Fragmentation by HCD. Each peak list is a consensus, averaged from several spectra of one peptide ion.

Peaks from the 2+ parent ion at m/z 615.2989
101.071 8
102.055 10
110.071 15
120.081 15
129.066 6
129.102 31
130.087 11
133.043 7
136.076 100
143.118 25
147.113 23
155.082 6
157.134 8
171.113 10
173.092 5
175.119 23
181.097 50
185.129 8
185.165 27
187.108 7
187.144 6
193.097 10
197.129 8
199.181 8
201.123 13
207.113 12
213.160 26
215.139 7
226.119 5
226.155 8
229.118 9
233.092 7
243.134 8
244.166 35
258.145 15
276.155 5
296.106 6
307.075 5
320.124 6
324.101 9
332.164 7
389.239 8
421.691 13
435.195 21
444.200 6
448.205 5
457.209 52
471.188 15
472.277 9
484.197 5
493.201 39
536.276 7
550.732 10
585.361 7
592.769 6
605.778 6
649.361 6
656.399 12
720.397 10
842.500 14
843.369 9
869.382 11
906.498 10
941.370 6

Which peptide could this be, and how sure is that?
YC(cam)SVALM(ox)LEK (high)

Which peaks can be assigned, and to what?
[(147.113, "y1"), (276.155, "y2"), (389.239, "y3"), (536.276, "y4"), (649.361, "y5"), (720.397, "y6"), (906.498, "y8"), (324.101, "b2"), (129.102, "y1-H2O"), (130.087, "y1-NH3"), (258.145, "y2-H2O"), (472.277, "y4-CH4SO"), (585.361, "y5-CH4SO"), (656.399, "y6-CH4SO"), (842.500, "y8-CH4SO"), (296.106, "a2"), (332.164, "internal ALM(ox)"), (102.055, "E immonium"), (133.043, "C(cam) immonium"), (136.076, "Y immonium")]

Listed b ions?
b2.